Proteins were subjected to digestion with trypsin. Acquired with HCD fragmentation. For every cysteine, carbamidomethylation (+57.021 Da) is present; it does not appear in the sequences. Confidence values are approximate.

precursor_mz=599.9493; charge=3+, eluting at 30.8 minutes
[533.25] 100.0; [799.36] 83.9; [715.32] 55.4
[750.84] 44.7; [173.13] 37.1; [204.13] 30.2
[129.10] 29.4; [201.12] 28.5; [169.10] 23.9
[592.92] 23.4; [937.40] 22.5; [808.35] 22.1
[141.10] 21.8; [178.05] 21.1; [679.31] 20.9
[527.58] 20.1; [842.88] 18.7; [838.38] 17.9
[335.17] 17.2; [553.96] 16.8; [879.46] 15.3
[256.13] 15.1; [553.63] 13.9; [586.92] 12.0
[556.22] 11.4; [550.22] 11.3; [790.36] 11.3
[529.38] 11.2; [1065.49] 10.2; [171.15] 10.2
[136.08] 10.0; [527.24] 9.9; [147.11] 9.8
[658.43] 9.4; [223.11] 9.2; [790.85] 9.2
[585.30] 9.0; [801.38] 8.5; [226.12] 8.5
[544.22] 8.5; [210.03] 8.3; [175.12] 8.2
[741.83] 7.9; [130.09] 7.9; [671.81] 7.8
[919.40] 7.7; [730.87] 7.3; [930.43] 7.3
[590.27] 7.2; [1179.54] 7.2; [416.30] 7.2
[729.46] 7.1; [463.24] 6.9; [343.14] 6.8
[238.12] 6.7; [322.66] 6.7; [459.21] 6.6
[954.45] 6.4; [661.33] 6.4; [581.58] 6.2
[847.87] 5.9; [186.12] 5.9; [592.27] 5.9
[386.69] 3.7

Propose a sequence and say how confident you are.
ISPASYNKEESEQMGK
Probability correct: 99%
Could also be: none

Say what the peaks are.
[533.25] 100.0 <y9^2>; [799.36] 83.9 <y14^2>; [715.32] 55.4 <y12^2>
[750.84] 44.7 <y13^2>; [173.13] 37.1 <a2>; [204.13] 30.2 <y2>
[129.10] 29.4 <y1-H2O>; [201.12] 28.5 <b2>; [169.10] 23.9 <int PA>
[592.92] 23.4 <?>; [937.40] 22.5 <y8>; [808.35] 22.1 <y7>
[141.10] 21.8 <int PA-CO>; [178.05] 21.1 <?>; [679.31] 20.9 <y6>
[527.58] 20.1 <?>; [842.88] 18.7 <y15^2>; [838.38] 17.9 <?>
[335.17] 17.2 <y3>; [553.96] 16.8 <?>; [879.46] 15.3 <?>
[256.13] 15.1 <int SPA>; [553.63] 13.9 <?>; [586.92] 12.0 <?>
[556.22] 11.4 <?>; [550.22] 11.3 <?>; [790.36] 11.3 <y14-H2O^2>
[529.38] 11.2 <?>; [1065.49] 10.2 <y9>; [171.15] 10.2 <?>
[136.08] 10.0 <Imm-Y>; [527.24] 9.9 <?>; [147.11] 9.8 <y1>
[658.43] 9.4 <?>; [223.11] 9.2 <?>; [790.85] 9.2 <y14-NH3^2>
[585.30] 9.0 <?>; [801.38] 8.5 <?>; [226.12] 8.5 <?>
[544.22] 8.5 <?>; [210.03] 8.3 <?>; [175.12] 8.2 <?>
[741.83] 7.9 <y13-H2O^2>; [130.09] 7.9 <y1-NH3>; [671.81] 7.8 <y11^2>
[919.40] 7.7 <y8-H2O>; [730.87] 7.3 <?>; [930.43] 7.3 <?>
[590.27] 7.2 <y10^2>; [1179.54] 7.2 <y10>; [416.30] 7.2 <?>
[729.46] 7.1 <?>; [463.24] 6.9 <y4>; [343.14] 6.8 <?>
[238.12] 6.7 <int SPA-H2O>; [322.66] 6.7 <?>; [459.21] 6.6 <?>
[954.45] 6.4 <?>; [661.33] 6.4 <?>; [581.58] 6.2 <?>
[847.87] 5.9 <?>; [186.12] 5.9 <y2-H2O>; [592.27] 5.9 <?>
[386.69] 3.7 <?>

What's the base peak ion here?
The annotation at m/z 533.25 is y9^2, which stands for the last 9 residues (KEESEQMGK), charge 2+.

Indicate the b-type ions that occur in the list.
b2.

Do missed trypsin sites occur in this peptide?
Cleavage was missed after K8, for a total of 1.